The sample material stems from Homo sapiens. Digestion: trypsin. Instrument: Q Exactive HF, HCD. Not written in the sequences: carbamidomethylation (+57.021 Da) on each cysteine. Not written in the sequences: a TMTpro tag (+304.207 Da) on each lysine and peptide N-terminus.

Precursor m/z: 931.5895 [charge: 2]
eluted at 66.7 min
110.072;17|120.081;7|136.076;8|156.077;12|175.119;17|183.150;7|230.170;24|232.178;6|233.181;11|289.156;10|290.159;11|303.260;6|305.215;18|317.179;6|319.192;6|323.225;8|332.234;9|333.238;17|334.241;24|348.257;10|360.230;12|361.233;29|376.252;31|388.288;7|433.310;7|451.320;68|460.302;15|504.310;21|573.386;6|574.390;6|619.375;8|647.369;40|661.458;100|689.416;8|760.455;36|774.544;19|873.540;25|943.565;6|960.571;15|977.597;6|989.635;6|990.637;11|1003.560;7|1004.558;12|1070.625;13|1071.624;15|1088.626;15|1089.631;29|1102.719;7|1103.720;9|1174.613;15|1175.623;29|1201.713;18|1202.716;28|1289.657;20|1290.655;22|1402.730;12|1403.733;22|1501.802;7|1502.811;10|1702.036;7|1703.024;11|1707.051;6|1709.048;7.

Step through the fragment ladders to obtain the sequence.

Neutral mass 1861.164 Da (precursor m/z 931.5895, 2+).

We read the y series from the C-terminus, starting from water plus a proton (19.018):
y1 451.320: +432.302 = K(+304.21)
y3 661.458: +210.138 = tentatively L/I + P, order unknown
y4 774.544: +113.086 = L/I
y6 989.635: +215.091 = tentatively N + T, or Q + S, order unknown
y7 1102.719: +113.084 = L/I
Intact peptide (MH+) less the final y ion: 759.45 = a gap that this step does not resolve

Reading the b ions from the N-terminus, with a proton (1.007) as the start:
b1 376.252: +375.245 = A with the terminal +304.21
b2 504.310: +128.058 = Q
b3 647.369: +143.059 = E(+14.02)
b4 760.455: +113.086 = L/I
b5 873.540: +113.085 = L/I
b6 960.571: +87.031 = S
b7 1088.626: +128.055 = Q
b8 1201.713: +113.087 = L/I
Final b -> MH+ less water: 642.45 = a gap that this step does not resolve

That gives AQE[Methyl]LLSQL<gap 210.138>K; these steps do not settle the rest. Leu and Ile weigh the same, so both are written L.

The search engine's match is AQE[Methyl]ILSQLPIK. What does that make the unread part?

The gap of 210.138 is PI, calculated 210.137.
Calculated mass 1861.153 Da; observed 1861.164 Da.

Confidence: probable, 90%
Fragment matches: {"661.458": "y3", "451.320": "y1", "647.369": "b3", "760.455": "b4", "376.252": "b1", "873.540": "b5", "504.310": "b2", "774.544": "y4", "1201.713": "b8", "305.215": "intact tag", "960.571": "b6", "1071.624": "b7-18 isotope", "1088.626": "b7", "1070.625": "b7-18", "348.257": "a1", "619.375": "a3", "433.310": "y1-18", "1102.719": "y7", "989.635": "y6"}